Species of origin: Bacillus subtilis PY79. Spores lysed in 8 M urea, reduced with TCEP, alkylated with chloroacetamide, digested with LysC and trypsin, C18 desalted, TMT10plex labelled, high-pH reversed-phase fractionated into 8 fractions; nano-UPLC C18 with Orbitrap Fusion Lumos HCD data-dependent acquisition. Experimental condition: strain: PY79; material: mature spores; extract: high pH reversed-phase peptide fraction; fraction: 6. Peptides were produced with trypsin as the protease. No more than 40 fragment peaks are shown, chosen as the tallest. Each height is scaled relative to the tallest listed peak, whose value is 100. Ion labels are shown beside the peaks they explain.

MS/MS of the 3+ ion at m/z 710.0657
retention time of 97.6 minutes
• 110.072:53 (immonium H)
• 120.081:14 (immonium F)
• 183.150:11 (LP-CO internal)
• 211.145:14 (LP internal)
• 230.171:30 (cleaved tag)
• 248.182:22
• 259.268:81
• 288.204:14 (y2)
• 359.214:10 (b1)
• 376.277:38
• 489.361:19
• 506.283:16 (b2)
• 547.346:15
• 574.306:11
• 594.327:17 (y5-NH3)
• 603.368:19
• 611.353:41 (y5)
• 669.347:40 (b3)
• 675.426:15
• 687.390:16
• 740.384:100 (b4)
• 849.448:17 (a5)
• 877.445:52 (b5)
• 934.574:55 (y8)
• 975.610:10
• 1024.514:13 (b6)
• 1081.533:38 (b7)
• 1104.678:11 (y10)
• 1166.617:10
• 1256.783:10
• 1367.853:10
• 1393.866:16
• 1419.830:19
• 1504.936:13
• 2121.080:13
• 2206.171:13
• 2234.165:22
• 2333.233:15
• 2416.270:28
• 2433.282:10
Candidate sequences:
#1 (tmt)-EFYAHFGLPLIPPEIR (confident)
Elemental formula: C101[13C]4H155N22[15N]O24
Calculated mass: 2127.1720 Da
Error: +1.5 ppm
Explained intensity: 56%
Bond coverage: 10 of 15
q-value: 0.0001
Species: Bacillus subtilis